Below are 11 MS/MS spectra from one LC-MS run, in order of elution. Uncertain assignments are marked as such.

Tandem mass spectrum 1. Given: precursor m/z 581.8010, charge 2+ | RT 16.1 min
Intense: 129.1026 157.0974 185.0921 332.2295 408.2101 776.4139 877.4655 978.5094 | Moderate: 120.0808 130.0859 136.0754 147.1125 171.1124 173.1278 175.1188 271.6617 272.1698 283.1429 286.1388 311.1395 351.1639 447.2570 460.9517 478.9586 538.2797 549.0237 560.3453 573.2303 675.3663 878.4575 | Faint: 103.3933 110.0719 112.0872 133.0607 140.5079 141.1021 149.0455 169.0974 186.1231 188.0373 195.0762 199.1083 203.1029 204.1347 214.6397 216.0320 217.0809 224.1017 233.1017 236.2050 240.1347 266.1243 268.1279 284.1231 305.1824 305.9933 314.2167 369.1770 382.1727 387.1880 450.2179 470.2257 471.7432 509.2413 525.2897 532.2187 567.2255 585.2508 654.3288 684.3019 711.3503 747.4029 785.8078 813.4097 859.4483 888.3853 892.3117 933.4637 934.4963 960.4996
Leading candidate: SPTTTDIDK[Carbamidomethyl]K
Confidence: 0.75
Precursor neutral mass: 1161.587 Da
Peak assignments: a2+ = 157.0974, y2+ = 332.2295, y7+ = 877.4655, y8+ = 978.5094, b2+ = 185.0921, y6+ = 776.4139, y1-H2O+ = 129.1026, y5+ = 675.3663, y4+ = 560.3453, y1+ = 147.1125, y1-NH3+ = 130.0859, y9++ = 538.2797, y3+ = 447.2570, b3+ = 286.1388, PT-CO internal = 171.1124, b3-H2O+ = 268.1279, PT internal = 199.1083, y8-H2O+ = 960.4996, b4+ = 387.1880, TT internal = 203.1029, TD internal = 217.0809, b4-H2O+ = 369.1770, b5-H2O+ = 470.2257, y7-H2O+ = 859.4483, b6-H2O+ = 585.2508, y2-H2O+ = 314.2167

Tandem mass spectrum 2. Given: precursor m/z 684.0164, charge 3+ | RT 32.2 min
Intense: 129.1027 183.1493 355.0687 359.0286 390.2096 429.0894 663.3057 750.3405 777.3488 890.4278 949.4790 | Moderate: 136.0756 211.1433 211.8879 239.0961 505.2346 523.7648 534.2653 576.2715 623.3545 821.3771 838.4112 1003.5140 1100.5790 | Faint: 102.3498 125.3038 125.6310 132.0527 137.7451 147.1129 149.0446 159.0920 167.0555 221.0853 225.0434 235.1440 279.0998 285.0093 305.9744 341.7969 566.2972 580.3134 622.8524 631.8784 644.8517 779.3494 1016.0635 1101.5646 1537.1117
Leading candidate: VYDRTN[Deamidated]AKPIINSADAGSR at M+1
Confidence: 0.90
Calculated mass: 2048.0287 Da
Share of listed intensity explained: 60%
Precursor neutral mass: 2049.027 Da (M+1 peak)
Peak assignments: y8+ = 777.3488, y9+ = 890.4278, PI-CO internal = 183.1493, b6+ = 750.3405, y4+ = 390.2096, b8+ = 949.4790, y7+ = 663.3057, imm Y = 136.0756, b7+ = 821.3771, y11+ = 1100.5790, PI internal = 211.1433, y10+ = 1003.5140, y6+ = 576.2715, b9++ = 523.7648, y5+ = 505.2346, b4+ = 534.2653, b10++ = 580.3134, a2+ = 235.1440

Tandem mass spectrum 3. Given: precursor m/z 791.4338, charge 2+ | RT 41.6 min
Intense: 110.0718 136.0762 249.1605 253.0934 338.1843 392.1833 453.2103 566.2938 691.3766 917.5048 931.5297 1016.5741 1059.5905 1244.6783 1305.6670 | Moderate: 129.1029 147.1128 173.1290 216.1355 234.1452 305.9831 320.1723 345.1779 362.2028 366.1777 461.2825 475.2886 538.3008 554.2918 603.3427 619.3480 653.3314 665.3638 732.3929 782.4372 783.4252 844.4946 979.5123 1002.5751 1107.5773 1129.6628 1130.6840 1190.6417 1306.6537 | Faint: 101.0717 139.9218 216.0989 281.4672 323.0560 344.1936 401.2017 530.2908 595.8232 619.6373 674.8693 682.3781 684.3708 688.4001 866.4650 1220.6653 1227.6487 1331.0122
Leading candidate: SLHDLVK[Carbamidomethyl]EQLQSK
Confidence: 0.75
Precursor neutral mass: 1580.853 Da
Peak assignments: y11++ = 691.3766, imm H = 110.0718, y7+ = 917.5048, b4+ = 453.2103, HD internal = 253.0934, b3+ = 338.1843, y8+ = 1016.5741, b5+ = 566.2938, y10+ = 1244.6783, y2+ = 234.1452, y9+ = 1129.6628, y3-NH3+ = 345.1779, b3-H2O+ = 320.1723, y1+ = 147.1128, y6+ = 732.3929, y5+ = 603.3427, y1-H2O+ = 129.1029, b9++ = 554.2918, b6+ = 665.3638, a5+ = 538.3008, a2+ = 173.1290, b9+ = 1107.5773, y3+ = 362.2028, LHD internal = 366.1777, y4+ = 475.2886, b8+ = 979.5123, y2-H2O+ = 216.1355, precursor-H2O++ = 782.4372, y3-H2O+ = 344.1936, b11++ = 674.8693, b10+ = 1220.6653, y11-H2O++ = 682.3781, y10-NH3+ = 1227.6487, imm Q = 101.0717, QS internal = 216.0989

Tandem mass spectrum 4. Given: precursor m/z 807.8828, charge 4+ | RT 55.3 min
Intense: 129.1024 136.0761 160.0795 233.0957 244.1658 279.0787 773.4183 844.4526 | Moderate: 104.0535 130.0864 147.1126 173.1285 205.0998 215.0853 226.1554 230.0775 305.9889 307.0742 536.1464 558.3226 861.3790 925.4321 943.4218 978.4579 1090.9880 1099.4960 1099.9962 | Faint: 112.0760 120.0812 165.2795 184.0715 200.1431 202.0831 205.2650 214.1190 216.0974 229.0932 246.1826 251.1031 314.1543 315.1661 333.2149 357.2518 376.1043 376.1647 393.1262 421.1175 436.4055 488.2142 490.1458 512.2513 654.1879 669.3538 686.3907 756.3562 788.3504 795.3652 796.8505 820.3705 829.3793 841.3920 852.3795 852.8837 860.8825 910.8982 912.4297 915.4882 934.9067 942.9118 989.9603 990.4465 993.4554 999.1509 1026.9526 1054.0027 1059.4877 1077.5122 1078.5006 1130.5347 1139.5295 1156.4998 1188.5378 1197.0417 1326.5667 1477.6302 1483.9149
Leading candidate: MTVNNFKN[Deamidated]GLQEEEREYNNAASQNSLPK at M+2
Confidence: 0.55
Competing matches: MTVNN[Deamidated]FKNGLQEEEREYNNAASQNSLPK at M+2 (confidence 0.15); MTVN[Deamidated]NFKNGLQEEEREYNNAASQNSLPK at M+2 (confidence 0.15)
Precursor neutral mass: 3227.502 Da (M+2 peak)
Peak assignments for the first candidate: y2+ = 244.1658, y8+ = 844.4526, y7+ = 773.4183, y1-H2O+ = 129.1024, imm Y = 136.0761, b2+ = 233.0957, a2+ = 205.0998, y1+ = 147.1126, b2-H2O+ = 215.0853, b18++ iso1 = 1099.9962, y1-NH3+ = 130.0864, b18++ = 1099.4960, imm M = 104.0535, y2-H2O+ = 226.1554, y5+ = 558.3226, y16++ = 925.4321, b18-NH3++ = 1090.9880, b9-NH3+ = 990.4465, y3+ = 357.2518, b19++ = 1156.4998, b3-H2O+ = 314.1543, imm F = 120.0812, SQ internal = 216.0974, y6-NH3+ = 669.3538, NS internal = 202.0831, y20-NH3++ = 1130.5347, y17++ = 989.9603, TVN internal = 315.1661, b23-NH3++ = 1326.5667, y18++ = 1054.0027, y6+ = 686.3907, y9+ = 915.4882, NS-H2O internal = 184.0715, VN internal = 214.1190, NNF internal = 376.1647, NN internal = 229.0932

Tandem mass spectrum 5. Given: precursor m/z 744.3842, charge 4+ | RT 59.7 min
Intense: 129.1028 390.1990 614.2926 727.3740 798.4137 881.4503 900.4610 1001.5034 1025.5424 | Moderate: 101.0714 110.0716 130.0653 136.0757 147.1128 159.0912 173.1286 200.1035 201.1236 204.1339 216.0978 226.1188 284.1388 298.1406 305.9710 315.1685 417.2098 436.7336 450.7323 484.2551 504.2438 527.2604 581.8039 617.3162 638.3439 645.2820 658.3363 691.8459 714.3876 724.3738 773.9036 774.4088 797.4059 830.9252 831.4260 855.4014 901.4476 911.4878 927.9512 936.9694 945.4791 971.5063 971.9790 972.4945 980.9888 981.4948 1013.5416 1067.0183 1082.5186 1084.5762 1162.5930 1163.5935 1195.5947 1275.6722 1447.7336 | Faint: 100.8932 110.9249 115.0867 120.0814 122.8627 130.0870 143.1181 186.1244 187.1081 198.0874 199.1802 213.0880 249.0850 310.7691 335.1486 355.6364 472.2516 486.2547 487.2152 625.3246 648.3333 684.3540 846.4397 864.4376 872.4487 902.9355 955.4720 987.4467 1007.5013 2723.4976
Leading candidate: ISSNKSPWLAQTNVGDIHNIAISHGEGK at M+1
Confidence: 0.99
Calculated mass: 2972.5104 Da
Share of listed intensity explained: 68%
Precursor neutral mass: 2973.508 Da (M+1 peak)
Peak assignments: y1-H2O+ = 129.1028, y6+ = 614.2926, b8+ = 900.4610, y8+ = 798.4137, y17++ = 881.4503, y10+ = 1025.5424, y4+ = 390.1990, y7+ = 727.3740, b2+ = 201.1236, a2+ = 173.1286, imm H = 110.0716, y9+ = 911.4878, y19++ iso1 = 981.4948, y16++ iso1 = 831.4260, y2+ = 204.1339, y5+ = 527.2604, y11+ iso1 = 1163.5935, y14++ = 724.3738, y12+ = 1275.6722, y11+ = 1162.5930, y18++ = 945.4791, imm W = 159.0912, b9+ = 1013.5416, y1+ = 147.1128, TN internal = 216.0978, y18-NH3++ = 936.9694, y16++ = 830.9252, b8++ = 450.7323, y15++ iso1 = 774.4088, b10+ = 1084.5762, PW internal = 284.1388, y19++ = 980.9888, y19-NH3++ = 972.4945, y11++ = 581.8039, SSNK internal = 417.2098, SPWL internal = 484.2551, imm Q = 101.0714, y14+ = 1447.7336, AQ internal = 200.1035, y12++ = 638.3439, y15++ = 773.9036, y3-H2O+ = 315.1685, b7+ = 714.3876, y19-H2O++ = 971.9790, y17-H2O++ = 872.4487, TN-H2O internal = 198.0874, b12-H2O++ = 648.3333, y2-H2O+ = 186.1244, y1-NH3+ = 130.0870, y2-NH3+ = 187.1081

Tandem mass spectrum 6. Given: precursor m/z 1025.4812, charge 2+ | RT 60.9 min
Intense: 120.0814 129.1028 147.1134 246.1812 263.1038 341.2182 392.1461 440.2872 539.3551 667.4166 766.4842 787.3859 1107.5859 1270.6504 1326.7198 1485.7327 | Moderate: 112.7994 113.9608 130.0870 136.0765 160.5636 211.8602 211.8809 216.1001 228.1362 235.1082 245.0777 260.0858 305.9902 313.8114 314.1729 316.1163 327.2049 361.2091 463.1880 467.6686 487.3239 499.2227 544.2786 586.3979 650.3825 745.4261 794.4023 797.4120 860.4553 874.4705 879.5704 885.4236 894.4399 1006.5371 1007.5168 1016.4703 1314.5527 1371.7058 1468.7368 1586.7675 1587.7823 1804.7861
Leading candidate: FDEATNTYTFNLRDDVK at M+1
Confidence: 0.90
Competing matches: FDEATN[Deamidated]TYTFNLRDDVK (confidence 0.10)
The 1 Da shift has two readings: isotope or deamidation.
Calculated mass: 2047.9487 Da
Share of listed intensity explained: 50%
Precursor neutral mass: 2048.948 Da (M+1 peak)
Peak assignments for the first candidate: y2+ = 246.1812, b2+ = 263.1038, y9+ = 1107.5859, b3+ = 392.1461, y1+ = 147.1134, y10+ = 1270.6504, imm F = 120.0814, y12+ = 1485.7327, y1-H2O+ = 129.1028, DEA internal = 316.1163, y8+ = 1006.5371, y13+ iso1 = 1587.7823, y11+ = 1371.7058, DE internal = 245.0777, y1-NH3+ = 130.0870, precursor-NH3++ = 1016.4703, NL internal = 228.1362, b4+ = 463.1880, TN internal = 216.1001, a2+ = 235.1082, y6+ = 745.4261, y13+ = 1586.7675, imm Y = 136.0765, y15-NH3++ = 885.4236, y3+ = 361.2091

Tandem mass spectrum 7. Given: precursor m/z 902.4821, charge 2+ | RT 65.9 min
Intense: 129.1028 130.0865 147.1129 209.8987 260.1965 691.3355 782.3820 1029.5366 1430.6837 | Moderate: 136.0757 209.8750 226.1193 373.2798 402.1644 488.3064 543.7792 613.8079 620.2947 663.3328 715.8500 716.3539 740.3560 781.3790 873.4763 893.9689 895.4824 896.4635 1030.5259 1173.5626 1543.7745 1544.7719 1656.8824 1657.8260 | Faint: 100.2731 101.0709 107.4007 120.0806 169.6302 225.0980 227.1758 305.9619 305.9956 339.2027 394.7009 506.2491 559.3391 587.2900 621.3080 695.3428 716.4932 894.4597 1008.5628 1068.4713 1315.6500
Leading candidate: RFAMNAPIQGSAADIIK at M+1
Confidence: 0.99
Calculated mass: 1801.9509 Da
Share of listed intensity explained: 64%
Precursor neutral mass: 1802.950 Da (M+1 peak)
Peak assignments: b14+ = 1430.6837, b6+ = 691.3355, y1+ = 147.1129, y1-H2O+ = 129.1028, y2+ = 260.1965, y1-NH3+ = 130.0865, b9+ = 1029.5366, b15+ iso1 = 1544.7719, b15+ = 1543.7745, b14++ iso1 = 716.3539, b12-H2O++ = 613.8079, b10++ = 543.7792, y3+ = 373.2798, b14++ = 715.8500, y4+ = 488.3064, b5+ = 620.2947, b11+ = 1173.5626, b16+ = 1656.8824, PIQ internal = 339.2027, b13+ = 1315.6500, imm F = 120.0806, b4+ = 506.2491, imm Q = 101.0709, y5+ = 559.3391, b11++ = 587.2900, II internal = 227.1758

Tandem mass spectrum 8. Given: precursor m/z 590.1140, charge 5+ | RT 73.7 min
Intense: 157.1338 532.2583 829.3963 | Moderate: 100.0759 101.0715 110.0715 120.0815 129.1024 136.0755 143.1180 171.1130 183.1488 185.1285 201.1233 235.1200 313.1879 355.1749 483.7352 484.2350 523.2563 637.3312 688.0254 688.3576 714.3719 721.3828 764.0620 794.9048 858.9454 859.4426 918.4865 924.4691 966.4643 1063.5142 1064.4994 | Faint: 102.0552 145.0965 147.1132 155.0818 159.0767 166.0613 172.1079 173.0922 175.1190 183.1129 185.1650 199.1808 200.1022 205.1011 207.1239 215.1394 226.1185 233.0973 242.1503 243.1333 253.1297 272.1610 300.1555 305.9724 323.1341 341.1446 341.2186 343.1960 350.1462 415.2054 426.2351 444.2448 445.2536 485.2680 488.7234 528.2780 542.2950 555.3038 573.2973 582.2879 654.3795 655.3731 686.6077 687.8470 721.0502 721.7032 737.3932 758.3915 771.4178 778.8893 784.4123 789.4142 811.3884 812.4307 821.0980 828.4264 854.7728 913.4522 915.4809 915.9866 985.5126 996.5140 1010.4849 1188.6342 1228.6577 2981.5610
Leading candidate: ALQATGLEVTMIKDVTPIPHN[Deamidated]GC[Carbamidomethyl]RPPK at M+2
Confidence: 0.90
Calculated mass: 2943.5310 Da
Share of listed intensity explained: 73%
Precursor neutral mass: 2945.534 Da (M+2 peak)
Peak assignments: y9++ = 532.2583, a2+ = 157.1338, y7+ = 829.3963, y9+ = 1063.5142, y6+ = 714.3719, PH internal = 235.1200, b2+ = 185.1285, y1-H2O+ = 129.1024, imm Q = 101.0715, y18+++ iso1 = 688.3576, y15++ iso1 = 859.4426, y14++ = 794.9048, y11++ = 637.3312, b3+ = 313.1879, y8++ iso1 = 484.2350, y8++ = 483.7352, y15++ = 858.9454, y19+++ iso1 = 721.3828, y8+ = 966.4643, y3++ = 171.1130, VT internal = 201.1233, y18+++ = 688.0254, y9+++ = 355.1749, imm H = 110.0715, y20+++ = 764.0620, GLE internal = 300.1555, AT internal = 173.0922, y3+ = 341.2186, TM internal = 233.0973, imm E = 102.0552, VT-H2O internal = 183.1129, y16++ iso1 = 915.9866, y12++ = 687.8470, AT-CO internal = 145.0965, PHN[Deamidated] internal = 350.1462, AT-H2O internal = 155.0818, y19+++ = 721.0502, PH-CO internal = 207.1239, y7++ = 415.2054, y16++ = 915.4809, LQ internal = 242.1503, b12+ = 1228.6577, b6+ = 542.2950, b8+ = 784.4123, b5+ = 485.2680, QA-CO internal = 172.1079, QA internal = 200.1022, TG internal = 159.0767, TM-CO internal = 205.1011, KDVT internal = 444.2448, b7+ = 655.3731, y13++ = 737.3932, KDV internal = 343.1960, TGL internal = 272.1610, y1+ = 147.1132, LE-CO internal = 215.1394, PIPH internal = 445.2536, LE internal = 243.1333

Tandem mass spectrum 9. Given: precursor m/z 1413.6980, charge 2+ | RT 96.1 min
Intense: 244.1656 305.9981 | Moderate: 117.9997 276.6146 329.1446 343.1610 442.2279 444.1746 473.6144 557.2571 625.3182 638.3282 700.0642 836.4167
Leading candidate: LDVNDIVISTDAIQYDVDTTAFGDPK at M+1
Confidence: 0.60
Precursor neutral mass: 2825.381 Da (M+1 peak)
Peak assignments: y2+ = 244.1656, NDI internal = 343.1610, b4+ = 442.2279, b5+ = 557.2571, DVND internal = 444.1746, y8+ = 836.4167, DVN internal = 329.1446

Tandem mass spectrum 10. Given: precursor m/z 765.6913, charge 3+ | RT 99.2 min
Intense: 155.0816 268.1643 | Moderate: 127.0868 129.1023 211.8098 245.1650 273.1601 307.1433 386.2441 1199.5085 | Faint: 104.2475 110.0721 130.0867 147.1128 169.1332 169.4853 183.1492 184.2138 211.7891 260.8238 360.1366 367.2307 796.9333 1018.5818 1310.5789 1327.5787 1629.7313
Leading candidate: [Delta:H(2)C(2)]-AGIVTEEELQEYMDHFVMK
Confidence: 0.40
Precursor neutral mass: 2294.052 Da
Peak assignments: b2+ = 155.0816, b3+ = 268.1643, a2+ = 127.0868, y9+ = 1199.5085, y1-H2O+ = 129.1023, b4+ = 367.2307, imm H = 110.0721, y10+ = 1327.5787, TEE internal = 360.1366, y1+ = 147.1128, y1-NH3+ = 130.0867

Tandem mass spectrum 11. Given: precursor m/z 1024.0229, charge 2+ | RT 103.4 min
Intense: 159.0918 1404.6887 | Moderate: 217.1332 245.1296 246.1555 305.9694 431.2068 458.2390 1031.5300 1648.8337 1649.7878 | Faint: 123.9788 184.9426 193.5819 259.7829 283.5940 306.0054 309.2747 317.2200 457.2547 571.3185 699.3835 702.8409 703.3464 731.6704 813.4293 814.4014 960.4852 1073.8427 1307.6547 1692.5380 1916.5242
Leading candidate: VLWPFPFEAFNQIPN[Deamidated]AR
Confidence: 0.99
Calculated mass: 2046.0363 Da
Share of listed intensity explained: 75%
Precursor neutral mass: 2046.031 Da
Peak assignments: imm W = 159.0918, y12+ = 1404.6887, y2+ = 246.1555, PF-CO internal = 217.1332, y4+ = 458.2390, y9+ = 1031.5300, WPF internal = 431.2068, PF internal = 245.1296, y14+ = 1648.8337, y12++ iso1 = 703.3464, y8+ = 960.4852, y6+ = 699.3835, y12++ = 702.8409, y7+ = 813.4293, y11+ = 1307.6547, y5+ = 571.3185

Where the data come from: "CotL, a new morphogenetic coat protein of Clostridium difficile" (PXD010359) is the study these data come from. The sample was prepared from Clostridioides difficile 630. Enzyme used for proteolysis: trypsin. Fragment spectra were generated by HCD and measured on Q Exactive HF.